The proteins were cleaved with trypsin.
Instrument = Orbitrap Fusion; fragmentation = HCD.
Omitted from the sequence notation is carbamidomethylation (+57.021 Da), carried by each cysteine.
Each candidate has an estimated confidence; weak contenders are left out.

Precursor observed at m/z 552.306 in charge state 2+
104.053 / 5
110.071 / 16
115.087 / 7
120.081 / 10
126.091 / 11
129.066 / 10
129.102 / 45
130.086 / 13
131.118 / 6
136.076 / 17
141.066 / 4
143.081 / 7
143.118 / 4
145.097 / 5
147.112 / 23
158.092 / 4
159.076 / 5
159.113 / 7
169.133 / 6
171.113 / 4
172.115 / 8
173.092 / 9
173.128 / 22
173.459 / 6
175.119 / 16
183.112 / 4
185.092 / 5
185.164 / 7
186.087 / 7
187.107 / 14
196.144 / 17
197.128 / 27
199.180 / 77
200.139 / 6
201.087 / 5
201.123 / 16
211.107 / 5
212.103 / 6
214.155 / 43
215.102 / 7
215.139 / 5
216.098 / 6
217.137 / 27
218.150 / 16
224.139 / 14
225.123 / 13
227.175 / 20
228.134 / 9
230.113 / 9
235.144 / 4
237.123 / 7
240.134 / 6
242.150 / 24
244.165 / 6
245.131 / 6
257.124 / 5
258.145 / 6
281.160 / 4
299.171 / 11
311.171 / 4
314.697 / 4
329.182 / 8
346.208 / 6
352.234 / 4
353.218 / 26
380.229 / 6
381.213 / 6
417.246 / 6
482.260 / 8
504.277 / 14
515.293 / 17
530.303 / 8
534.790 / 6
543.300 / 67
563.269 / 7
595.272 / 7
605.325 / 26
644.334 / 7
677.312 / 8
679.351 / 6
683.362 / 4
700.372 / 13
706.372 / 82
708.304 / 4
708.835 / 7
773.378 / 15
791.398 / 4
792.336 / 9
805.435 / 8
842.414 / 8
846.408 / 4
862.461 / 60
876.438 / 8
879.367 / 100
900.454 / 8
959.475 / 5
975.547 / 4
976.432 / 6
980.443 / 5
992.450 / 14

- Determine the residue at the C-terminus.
  K = lysine.

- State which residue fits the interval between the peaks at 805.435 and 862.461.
  Here the gap is 57.026, a match for glycine (G) with its residue mass of 57.021.

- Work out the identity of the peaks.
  {"y1 +K": 147.112, "y2 +A": 218.150, "y3 +Q": 346.208, "y4 +A": 417.246, "y5 +S": 504.277, "y6 +T": 605.325, "y7 +T": 706.372, "y8 +V": 805.435, "y9 +G": 862.461, "y10 +L": 975.547, "b2 +QL": 242.150, "b3 +G": 299.171, "y1-H2O": 129.102, "y1-NH3": 130.086, "y2-H2O": 200.139, "y2-NH3": 201.123, "y3-NH3": 329.182, "b2-H2O": 224.139, "b2-NH3": 225.123, "b3-H2O": 281.160, "b4-H2O": 380.229, "b4-NH3": 381.213, "b5-NH3": 482.260, "a2": 214.155, "p-H2O++": 543.300, "internal-GVT-H2O": 240.134, "internal-GVT": 258.145}

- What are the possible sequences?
  QLGVTTSAQAK
Assignment confidence: secure, 99%

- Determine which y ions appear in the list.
  y1, y2, y3, y4, y5, y6, y7, y8, y9 and y10.

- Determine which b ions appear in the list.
  b2 and b3.

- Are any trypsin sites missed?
  None present.

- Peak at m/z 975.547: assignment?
  The peak at m/z 975.547 belongs to y10, i.e. the last 10 residues (LGVTTSAQAK), charge 1+.